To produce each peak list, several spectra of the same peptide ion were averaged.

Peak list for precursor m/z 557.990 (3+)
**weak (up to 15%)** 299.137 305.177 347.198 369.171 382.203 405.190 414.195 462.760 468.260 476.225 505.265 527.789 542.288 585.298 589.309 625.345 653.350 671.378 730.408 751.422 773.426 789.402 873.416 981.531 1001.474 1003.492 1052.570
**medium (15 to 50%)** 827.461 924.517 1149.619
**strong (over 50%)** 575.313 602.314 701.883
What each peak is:
347.20,y3+ +TAR
505.27,y5+ +SA
602.31,y6+ +P
730.41,y7+ +K
827.46,y8+ +P
924.52,y9+ +P
462.76,y9++
981.53,y10+ +G
1052.57,y11+ +A
1149.62,y12+ +P
575.31,y12++
701.88,y15++ +PGV
468.26,y15+++
751.42,y16++ +V
Peptide call: VAVPGVPAGPPKPSATAR - high
Mods: none
Chemical formula: C75H126N22O21
Calculated mass: 1670.9468 Da

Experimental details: Sample: Zea mays. The experiment used CID for fragmentation.